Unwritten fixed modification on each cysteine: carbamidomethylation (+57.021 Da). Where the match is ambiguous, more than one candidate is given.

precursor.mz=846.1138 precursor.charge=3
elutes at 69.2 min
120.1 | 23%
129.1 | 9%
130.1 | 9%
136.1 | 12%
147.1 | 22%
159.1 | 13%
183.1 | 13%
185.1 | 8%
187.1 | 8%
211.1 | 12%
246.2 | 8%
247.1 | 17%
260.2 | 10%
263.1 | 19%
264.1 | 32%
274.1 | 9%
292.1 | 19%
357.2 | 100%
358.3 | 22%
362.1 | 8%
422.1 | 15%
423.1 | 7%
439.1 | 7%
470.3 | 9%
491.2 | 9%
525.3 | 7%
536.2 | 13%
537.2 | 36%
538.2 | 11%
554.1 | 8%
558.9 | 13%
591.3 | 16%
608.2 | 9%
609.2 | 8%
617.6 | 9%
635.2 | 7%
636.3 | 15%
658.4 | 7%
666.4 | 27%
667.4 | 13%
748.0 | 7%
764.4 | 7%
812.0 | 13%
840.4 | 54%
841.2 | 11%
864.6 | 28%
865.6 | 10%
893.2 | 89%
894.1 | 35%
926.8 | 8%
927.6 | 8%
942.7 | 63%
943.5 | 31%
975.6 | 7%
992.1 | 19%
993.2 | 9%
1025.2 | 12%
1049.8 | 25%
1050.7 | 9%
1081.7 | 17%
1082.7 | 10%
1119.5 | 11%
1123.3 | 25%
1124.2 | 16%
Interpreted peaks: {"147.1": "y1+ +K", "260.2": "y2+ +I", "357.2": "y3+ +P", "470.3": "y4+ +I", "666.4": "y6+ +PV", "864.6": "y15++", "893.2": "y16++ +G", "942.7": "y17++ +V", "992.1": "y18++ +V", "1049.8": "y19++ +D", "1123.3": "y20++ +F", "292.1": "b2+ +QY", "439.1": "b3+ +F", "554.1": "b4+ +D", "129.1": "y1-H2O+", "764.4": "y7-NH3+", "274.1": "b2-H2O+", "422.1": "b3-NH3+", "536.2": "b4-H2O+", "537.2": "b4-NH3+", "635.2": "b5-H2O+", "636.3": "b5-NH3+", "926.8": "b16-H2O++", "1025.2": "b18-H2O++", "1081.7": "b19-H2O++", "264.1": "a2+", "840.4": "prec-H2O+++", "120.1": "F immonium", "136.1": "Y immonium", "358.3": "y3+ M+1", "538.2": "b4-NH3+ M+1", "667.4": "y6+ M+1"}
Sequence: QYFDVVGPSVFSCLRDPVIPIK 99%
Modifications: only the fixed ones; Mass error: +0.0 ppm; Explained intensity: 67%; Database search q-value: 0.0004; Protein match: eIF-2-alpha kinase activator GCN1 (GCN1, P33892); Location: 2551-2572; Protein's organism: Saccharomyces cerevisiae; Observed mass: 2535.320 Da

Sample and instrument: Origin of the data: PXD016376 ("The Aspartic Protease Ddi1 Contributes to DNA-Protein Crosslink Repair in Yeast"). Taxon: Saccharomyces cerevisiae. Sample details: material: chromatin fraction. Digestion: trypsin. Run on Orbitrap Fusion, fragmented with HCD. Fragments were measured at unit resolution, so match them within 0.5 m/z.